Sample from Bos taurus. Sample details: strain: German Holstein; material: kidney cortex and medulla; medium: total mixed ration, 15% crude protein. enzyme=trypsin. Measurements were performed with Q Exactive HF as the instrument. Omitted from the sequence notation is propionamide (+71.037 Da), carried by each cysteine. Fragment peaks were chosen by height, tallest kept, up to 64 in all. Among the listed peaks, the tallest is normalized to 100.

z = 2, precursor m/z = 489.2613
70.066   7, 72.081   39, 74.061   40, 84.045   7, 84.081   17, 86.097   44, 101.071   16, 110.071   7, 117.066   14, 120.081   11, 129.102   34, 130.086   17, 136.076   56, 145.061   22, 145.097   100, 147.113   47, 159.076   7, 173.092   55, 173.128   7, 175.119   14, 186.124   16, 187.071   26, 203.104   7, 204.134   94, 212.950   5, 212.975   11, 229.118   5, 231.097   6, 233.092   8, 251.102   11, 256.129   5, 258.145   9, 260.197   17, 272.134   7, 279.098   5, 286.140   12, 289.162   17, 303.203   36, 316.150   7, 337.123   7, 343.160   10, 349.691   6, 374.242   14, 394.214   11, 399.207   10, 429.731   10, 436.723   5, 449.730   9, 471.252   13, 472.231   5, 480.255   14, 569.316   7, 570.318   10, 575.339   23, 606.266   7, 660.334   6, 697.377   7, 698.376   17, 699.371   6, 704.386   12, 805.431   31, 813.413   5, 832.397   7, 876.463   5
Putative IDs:
#1 TATESEVLK (prob. 99%)
Precursor error: +0.4 ppm
Matched intensity: 49%
Source protein: C-1-tetrahydrofolate synthase, cytoplasmic (MTHFD1, A4FUD0)
Observed mass: 976.508 Da
Stretches of unproven order: S5-V7
Ions assigned: 72.081: imm V; 74.061: a1; 84.045: imm E-H2O; 84.081: imm K-NH3; 86.097: imm L/I; 129.102: y1-H2O; 130.086: y1-NH3; 145.097: a2; 147.113: y1; 173.092: b2; 203.104: internal-TE-CO; 229.118: internal-EV; 231.097: internal-TE; 256.129: b3-H2O; 260.197: y2; 316.150: internal-SEV; 394.214: y7-H2O++; 429.731: y8-H2O++; 480.255: prec-H2O++; 575.339: y5; 704.386: y6; 805.431: y7; 876.463: y8